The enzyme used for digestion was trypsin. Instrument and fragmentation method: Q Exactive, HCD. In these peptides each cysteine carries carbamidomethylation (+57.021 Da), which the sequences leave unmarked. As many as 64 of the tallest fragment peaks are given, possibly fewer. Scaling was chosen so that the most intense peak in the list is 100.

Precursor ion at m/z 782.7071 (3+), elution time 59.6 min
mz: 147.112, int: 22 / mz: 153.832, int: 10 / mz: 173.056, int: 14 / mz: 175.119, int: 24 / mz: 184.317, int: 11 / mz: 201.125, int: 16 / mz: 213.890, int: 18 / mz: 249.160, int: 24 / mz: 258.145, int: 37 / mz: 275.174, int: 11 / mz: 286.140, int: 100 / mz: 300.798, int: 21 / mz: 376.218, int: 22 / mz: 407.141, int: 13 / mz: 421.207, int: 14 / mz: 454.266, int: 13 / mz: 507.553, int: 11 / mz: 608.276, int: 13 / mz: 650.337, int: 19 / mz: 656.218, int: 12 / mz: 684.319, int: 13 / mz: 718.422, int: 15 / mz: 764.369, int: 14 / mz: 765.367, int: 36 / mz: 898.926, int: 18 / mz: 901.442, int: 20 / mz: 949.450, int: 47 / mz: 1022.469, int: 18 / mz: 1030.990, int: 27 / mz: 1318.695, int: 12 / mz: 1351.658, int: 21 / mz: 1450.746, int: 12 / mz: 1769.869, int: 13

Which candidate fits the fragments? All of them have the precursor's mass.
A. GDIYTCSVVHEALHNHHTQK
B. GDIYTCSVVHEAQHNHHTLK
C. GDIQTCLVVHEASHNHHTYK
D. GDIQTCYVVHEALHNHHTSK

A
Looking at matched b and y ions, we get 13 for A, 8 for B, 4 for C and 4 for D.

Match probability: 99%
Assigned peaks:
147.112,y1
173.056,b2
258.145,a3
275.174,y2
286.140,b3
376.218,y3
650.337,y5
764.369,y6
898.926,y15 2+
901.442,y7
949.450,y16 2+
1022.469,y17-NH3 2+
1030.990,y17 2+
1351.658,y11
1450.746,y12